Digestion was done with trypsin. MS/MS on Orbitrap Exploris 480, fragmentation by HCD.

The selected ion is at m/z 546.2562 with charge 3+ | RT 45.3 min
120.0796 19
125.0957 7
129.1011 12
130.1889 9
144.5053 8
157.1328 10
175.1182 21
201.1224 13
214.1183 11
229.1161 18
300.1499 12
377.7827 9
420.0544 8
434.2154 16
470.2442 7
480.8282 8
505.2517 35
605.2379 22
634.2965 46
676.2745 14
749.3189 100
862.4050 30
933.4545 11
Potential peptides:
#1 VNMMEVAIDEAC[+57.0215]VR (prob. 99%)
Modified residues: carbamidomethylation on C12
Chemical formula: C66H113N19O23S3
Precursor error: +3.0 ppm
Explained intensity: 72%
Cleavages seen: 9 of 13
Neutral mass: 1635.747 Da
Residues the ladder does not order: V1-N2, M3-E5, C12-V13
Peak identities: y1 (175.1182), y3 (434.2154), y4 (505.2517), y5 (634.2965), y6 (749.3189), y7 (862.4050), y8 (933.4545), b2 (214.1183), b5 (605.2379), int(EV-CO) (201.1224), int(EV) (229.1161)